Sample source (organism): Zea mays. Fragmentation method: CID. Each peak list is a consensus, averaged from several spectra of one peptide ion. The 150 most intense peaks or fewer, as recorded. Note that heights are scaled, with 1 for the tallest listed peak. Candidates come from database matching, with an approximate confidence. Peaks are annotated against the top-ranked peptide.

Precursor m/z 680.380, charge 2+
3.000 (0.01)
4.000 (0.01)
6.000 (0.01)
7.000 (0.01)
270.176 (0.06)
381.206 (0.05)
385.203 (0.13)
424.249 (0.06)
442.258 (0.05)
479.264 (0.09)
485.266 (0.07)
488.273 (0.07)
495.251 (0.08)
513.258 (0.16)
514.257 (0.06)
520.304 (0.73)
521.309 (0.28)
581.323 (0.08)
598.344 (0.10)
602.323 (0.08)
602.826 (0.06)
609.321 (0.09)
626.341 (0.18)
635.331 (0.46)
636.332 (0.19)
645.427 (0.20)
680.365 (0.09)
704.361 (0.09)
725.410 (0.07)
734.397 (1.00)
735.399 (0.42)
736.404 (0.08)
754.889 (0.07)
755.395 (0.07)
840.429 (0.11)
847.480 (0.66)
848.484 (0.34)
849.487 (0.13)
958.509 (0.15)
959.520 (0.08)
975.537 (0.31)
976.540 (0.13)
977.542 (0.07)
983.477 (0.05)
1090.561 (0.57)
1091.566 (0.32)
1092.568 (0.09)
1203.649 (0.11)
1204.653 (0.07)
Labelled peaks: 520.304 = y4 | 635.331 = y5 +D | 734.397 = y6 +V | 847.480 = y7 +I | 424.249 = y7++ | 975.537 = y8 +Q | 488.273 = y8++ | 1090.561 = y9 +D | 1203.649 = y10 +L | 602.323 = y10++ | 270.176 = b3 +GVL | 385.203 = b4 +D | 513.258 = b5 +Q | 626.341 = b6 +I | 725.410 = b7 +V | 840.429 = b8 +D | 958.509 = y8-NH3 | 479.264 = y8-H2O++ | 495.251 = b5-H2O | 609.321 = b6-NH3 | 485.266 = a5 | 598.344 = a6 | 680.365 = p++ | 514.257 = b5 M+1 | 521.309 = y4 M+1 | 602.826 = y10++ M+1 | 636.332 = y5 M+1 | 735.399 = y6 M+1 | 736.404 = y6 M+2 | 848.484 = y7 M+1 | 849.487 = y7 M+2 | 959.520 = y8-NH3 M+1 | 976.540 = y8 M+1 | 977.542 = y8 M+2 | 1091.566 = y9 M+1 | 1092.568 = y9 M+2 | 1204.653 = y10 M+1
First choice: GVLDQIVDPYLK (confident, 99%)
Monoisotopic mass: 1358.7446 Da
Backbone bonds with an ion: 7 of 11